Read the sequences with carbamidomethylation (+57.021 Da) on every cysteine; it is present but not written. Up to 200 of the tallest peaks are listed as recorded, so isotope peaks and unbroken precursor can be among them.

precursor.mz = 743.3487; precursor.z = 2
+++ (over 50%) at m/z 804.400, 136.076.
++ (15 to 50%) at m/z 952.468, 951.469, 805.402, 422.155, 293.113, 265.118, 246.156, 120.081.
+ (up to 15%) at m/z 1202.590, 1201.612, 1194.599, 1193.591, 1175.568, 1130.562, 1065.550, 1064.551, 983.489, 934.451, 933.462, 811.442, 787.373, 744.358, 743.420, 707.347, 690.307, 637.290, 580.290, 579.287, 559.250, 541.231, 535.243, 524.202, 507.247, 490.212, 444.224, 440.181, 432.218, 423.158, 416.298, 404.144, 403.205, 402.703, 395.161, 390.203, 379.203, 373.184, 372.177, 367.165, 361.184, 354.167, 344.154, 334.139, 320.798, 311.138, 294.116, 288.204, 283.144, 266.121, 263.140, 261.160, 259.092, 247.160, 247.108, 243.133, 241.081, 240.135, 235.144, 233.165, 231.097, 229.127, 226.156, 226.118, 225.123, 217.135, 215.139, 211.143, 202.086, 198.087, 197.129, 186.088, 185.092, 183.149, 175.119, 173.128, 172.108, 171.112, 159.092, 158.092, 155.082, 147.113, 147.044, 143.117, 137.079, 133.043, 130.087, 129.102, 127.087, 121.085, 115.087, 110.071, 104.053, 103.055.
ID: YEELFPQFADAR
Certainty: 90%
Runners-up: none found
Elemental formula: C69H96N16O21
Precursor error: -7.2 ppm
Intensity explained: 82%
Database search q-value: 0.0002
From protein: Alpha-soluble NSF attachment protein (DPMN_101682, A0A9D4R8J9)
Fragment matches: 120.081 F immonium, 121.085 F immonium iso1, 136.076 Y immonium, 137.079 Y immonium iso1, 158.092 y(1)-NH3, 175.119 y(1), 215.139 internal EL-CO, 225.123 internal EL-H2O, 226.118 internal PQ, 229.127 y(2)-NH3, 231.097 internal EE-CO, 233.165 internal LF-CO, 241.081 internal EE-H2O, 243.133 internal EL, 246.156 y(2), 247.160 y(2) iso1, 259.092 internal EE, 261.160 internal LF, 265.118 a(2), 266.121 a(2) iso1, 293.113 b(2), 294.116 b(2) iso1, 334.139 internal FAD, 344.154 y(3)-NH3, 354.167 internal EEL-H2O, 361.184 y(3), 372.177 internal EEL, 373.184 internal FPQ, 390.203 internal ELF, 402.703 y(7)++, 403.205 y(7)++ iso1, 404.144 b(3)-H2O, 422.155 b(3), 423.158 b(3) iso1, 432.218 y(4), 444.224 internal PQFA, 507.247 a(4), 535.243 b(4), 559.250 internal PQFAD, 579.287 y(5), 580.290 y(5) iso1, 707.347 y(6), 787.373 y(7)-NH3, 804.400 y(7), 805.402 y(7) iso1, 933.462 y(8)-H2O, 951.469 y(8), 952.468 y(8) iso1, 1064.551 y(9), 1065.550 y(9) iso1, 1193.591 y(10), 1194.599 y(10) iso1

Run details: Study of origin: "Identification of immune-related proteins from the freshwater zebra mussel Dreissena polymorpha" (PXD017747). The sample analysed here came from Dreissena polymorpha. Protease for the digest: trypsin. Instrument for these spectra: Q Exactive HF.